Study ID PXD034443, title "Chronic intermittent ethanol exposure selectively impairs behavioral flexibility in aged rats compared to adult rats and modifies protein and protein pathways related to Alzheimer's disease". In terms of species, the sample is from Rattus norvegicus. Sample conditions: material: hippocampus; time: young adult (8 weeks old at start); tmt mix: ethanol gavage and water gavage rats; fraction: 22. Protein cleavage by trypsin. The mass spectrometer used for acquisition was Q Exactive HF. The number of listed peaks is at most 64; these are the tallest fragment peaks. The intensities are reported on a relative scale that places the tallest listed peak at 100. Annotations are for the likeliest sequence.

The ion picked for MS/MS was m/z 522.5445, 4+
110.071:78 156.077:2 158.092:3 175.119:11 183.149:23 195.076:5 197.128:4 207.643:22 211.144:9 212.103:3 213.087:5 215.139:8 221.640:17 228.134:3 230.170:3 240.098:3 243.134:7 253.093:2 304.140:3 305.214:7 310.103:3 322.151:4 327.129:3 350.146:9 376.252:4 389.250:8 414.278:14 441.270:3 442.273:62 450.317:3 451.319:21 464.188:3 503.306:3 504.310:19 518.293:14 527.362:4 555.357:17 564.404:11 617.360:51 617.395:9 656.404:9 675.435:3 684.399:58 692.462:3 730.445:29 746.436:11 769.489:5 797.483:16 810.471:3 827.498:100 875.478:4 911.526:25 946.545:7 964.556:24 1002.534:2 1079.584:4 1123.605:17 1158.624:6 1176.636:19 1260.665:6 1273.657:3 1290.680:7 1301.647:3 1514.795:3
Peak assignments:
m/z 175.12: y(1)
m/z 389.25: y(3)
m/z 518.29: y(4)
m/z 617.36: y(5)
m/z 730.45: y(6)
m/z 827.50: y(7)
m/z 964.56: y(8)
m/z 1079.58: y(9)
m/z 1176.64: y(10)
m/z 1290.68: y(11)
m/z 442.27: b(1)
m/z 221.64: b(1)++
m/z 555.36: b(2)
m/z 684.40: b(3)
m/z 797.48: b(4)
m/z 911.53: b(5)
m/z 1123.61: b(7)
m/z 1260.67: b(8)
m/z 158.09: y(1)-NH3
m/z 810.47: y(7)-NH3
m/z 946.55: y(8)-H2O
m/z 1158.62: y(10)-H2O
m/z 1273.66: y(11)-NH3
m/z 1514.80: y(13)-H2O
m/z 414.28: a(1)
m/z 527.36: a(2)
m/z 656.40: a(3)
m/z 769.49: a(4)
m/z 183.15: internal PI-CO
m/z 197.13: internal TL-H2O
m/z 211.14: internal PI
m/z 212.10: internal NP
m/z 213.09: internal PD
m/z 215.14: internal TL
m/z 228.13: internal IN
m/z 243.13: internal LE
m/z 253.09: internal DH
m/z 327.13: internal NPD
m/z 350.15: internal PDH
m/z 464.19: internal NPDH
m/z 110.07: imm. H
m/z 305.21: intact tag
Proposed sequence: [+304.2071]-HLEINPDHPIVETLR
Confidence: 0.99
Error: -0.3 ppm
Explained intensity: 83%